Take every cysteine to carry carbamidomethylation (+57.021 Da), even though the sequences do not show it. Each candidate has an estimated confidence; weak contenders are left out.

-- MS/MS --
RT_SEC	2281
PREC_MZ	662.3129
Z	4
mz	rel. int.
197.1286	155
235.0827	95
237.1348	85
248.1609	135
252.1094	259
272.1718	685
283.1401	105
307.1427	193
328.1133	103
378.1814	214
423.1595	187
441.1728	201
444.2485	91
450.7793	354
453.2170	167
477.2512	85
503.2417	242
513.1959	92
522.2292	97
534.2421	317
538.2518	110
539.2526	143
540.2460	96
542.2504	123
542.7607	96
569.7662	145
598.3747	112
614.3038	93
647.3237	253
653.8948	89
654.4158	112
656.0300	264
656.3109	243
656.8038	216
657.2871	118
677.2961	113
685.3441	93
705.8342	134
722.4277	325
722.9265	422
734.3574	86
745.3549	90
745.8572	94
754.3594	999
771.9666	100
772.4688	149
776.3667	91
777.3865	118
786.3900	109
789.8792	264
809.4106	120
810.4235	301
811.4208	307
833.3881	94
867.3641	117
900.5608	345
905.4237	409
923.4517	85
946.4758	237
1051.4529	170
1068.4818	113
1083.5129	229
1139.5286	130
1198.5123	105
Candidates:
#1 NHPGQISNGYAPVLDCHTAHVACK: secure, 99%
Modifications: only the fixed ones
Molecular formula: C112H172N36O35S2
Precursor mass error: -0.1 ppm
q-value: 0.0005
Protein: Elongation factor 1-alpha (EEF1A2, D7FZS6)
Position in protein: 336-359
Observed mass: 2645.222 Da
Residues whose order the peaks leave open: N1-H2, P3-Q5, N8-G9, C23-K24
Fragment assignments: internal-PV (197.1286), b2-NH3 (235.0827), internal-HV (237.1348), b2 (252.1094), internal-PGQ (283.1401), y2 (307.1427), y3 (378.1814), b9²⁺ (453.2170), y4 (477.2512), y13³⁺ (503.2417), b5 (534.2421), y9²⁺ (542.2504), y5 (614.3038), b6 (647.3237), y11²⁺ (656.3109), y6 (685.3441), y12²⁺ (705.8342), b7 (734.3574), y13-H2O²⁺ (745.3549), y13-NH3²⁺ (745.8572), y13²⁺ (754.3594), y7 (786.3900), y14²⁺ (789.8792), b9 (905.4237), y8 (923.4517), b10-NH3 (1051.4529), b10 (1068.4818), b11 (1139.5286), y10 (1198.5123)

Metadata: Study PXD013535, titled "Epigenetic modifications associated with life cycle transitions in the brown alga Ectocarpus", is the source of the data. The sample is from Ectocarpus siliculosus. Sample details: strain: Ec32; material: histones from isolated nuclei; extract: acid-extracted histones, SDS-PAGE gel band, protease digest. The proteins underwent trypsin digestion. Measured on Q Exactive HF-X (HCD).